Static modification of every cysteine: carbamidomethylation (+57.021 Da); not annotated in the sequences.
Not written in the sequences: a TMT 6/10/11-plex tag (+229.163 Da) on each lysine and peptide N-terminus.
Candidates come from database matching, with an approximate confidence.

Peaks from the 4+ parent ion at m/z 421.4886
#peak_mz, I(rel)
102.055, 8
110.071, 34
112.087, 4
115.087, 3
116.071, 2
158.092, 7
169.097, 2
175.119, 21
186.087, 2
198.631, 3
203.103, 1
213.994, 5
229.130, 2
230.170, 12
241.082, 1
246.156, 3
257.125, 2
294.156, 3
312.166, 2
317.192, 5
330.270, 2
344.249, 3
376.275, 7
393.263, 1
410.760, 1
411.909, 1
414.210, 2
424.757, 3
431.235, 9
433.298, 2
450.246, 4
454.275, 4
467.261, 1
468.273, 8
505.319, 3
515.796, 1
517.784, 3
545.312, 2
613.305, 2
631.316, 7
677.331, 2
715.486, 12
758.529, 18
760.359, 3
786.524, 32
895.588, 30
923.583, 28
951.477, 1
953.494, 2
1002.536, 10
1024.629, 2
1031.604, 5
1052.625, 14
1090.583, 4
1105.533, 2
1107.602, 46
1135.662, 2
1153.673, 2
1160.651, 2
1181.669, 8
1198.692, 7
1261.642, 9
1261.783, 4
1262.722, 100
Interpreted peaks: {"175.119": "y1+", "246.156": "y2+", "317.192": "y3+", "431.235": "y4+", "631.316": "y6+", "760.359": "y7+", "715.486": "b2+", "786.524": "b3+", "923.583": "b4+", "1052.625": "b5+", "1181.669": "b6+", "158.092": "y1-NH3+", "229.130": "y2-NH3+", "414.210": "y4-NH3+", "613.305": "y6-H2O+", "758.529": "a3+", "895.588": "a4+", "1024.629": "a5+", "1153.673": "a6+", "257.125": "int. ANA", "102.055": "immonium E", "110.071": "immonium H", "112.087": "immonium R-NH3", "230.170": "whole tag"}
Top candidate: QKAHEEANAAR
Probability: 99%
Formula: C65[13C]8H121N21[15N]2O22
Monoisotopic mass: 1681.9266 Da
Mass error: -0.8 ppm
Share of listed intensity explained: 50%
Bonds covered: 9 of 10
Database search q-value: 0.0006
Observed mass: 1681.925 Da

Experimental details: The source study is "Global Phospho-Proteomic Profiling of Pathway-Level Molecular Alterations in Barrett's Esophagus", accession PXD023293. The analysed material came from Homo sapiens. Recorded for this sample: material: esophageal biopsy; multiplexed: Barrett's esophagus, paired adjacent normal and non-Barrett's control biopsies. Enzyme used for proteolysis: trypsin. Spectrometer: Q Exactive HF-X. Where isotope peaks gave a fragment's charge, it was converted to its singly charged m/z.